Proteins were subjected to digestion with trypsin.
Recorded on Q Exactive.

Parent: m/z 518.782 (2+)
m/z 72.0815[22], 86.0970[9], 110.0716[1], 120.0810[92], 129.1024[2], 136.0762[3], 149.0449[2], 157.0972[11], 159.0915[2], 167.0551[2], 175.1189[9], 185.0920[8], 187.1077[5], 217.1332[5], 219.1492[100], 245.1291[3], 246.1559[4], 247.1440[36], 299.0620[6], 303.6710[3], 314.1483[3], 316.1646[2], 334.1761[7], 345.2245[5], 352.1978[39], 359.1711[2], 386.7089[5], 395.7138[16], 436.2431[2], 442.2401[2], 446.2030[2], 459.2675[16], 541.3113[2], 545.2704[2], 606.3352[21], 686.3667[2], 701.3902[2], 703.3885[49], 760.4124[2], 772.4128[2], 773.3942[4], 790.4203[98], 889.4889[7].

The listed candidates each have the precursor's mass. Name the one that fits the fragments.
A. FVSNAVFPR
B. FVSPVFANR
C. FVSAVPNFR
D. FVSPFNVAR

Option D. For the b and y ions, the match counts are 8 for A, 10 for B, 8 for C and 13 for D.

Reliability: firm
Assignments: 175.1189 y1, 246.1559 y2, 345.2245 y3, 459.2675 y4, 606.3352 y5, 303.6710 y5 2+, 703.3885 y6, 352.1978 y6 2+, 790.4203 y7, 395.7138 y7 2+, 889.4889 y8, 247.1440 b2, 334.1761 b3, 442.2401 y4-NH3, 686.3667 y6-NH3, 772.4128 y7-H2O, 386.7089 y7-H2O 2+, 436.2431 y8-H2O 2+, 316.1646 b3-H2O, 773.3942 b7-H2O, 219.1492 a2, 157.0972 internal SP-CO, 185.0920 internal SP, 187.1077 internal VS, 217.1332 internal PF-CO, 245.1291 internal PF, 359.1711 internal PFN, 446.2030 internal SPFN, 72.0815 imm(V), 120.0810 imm(F)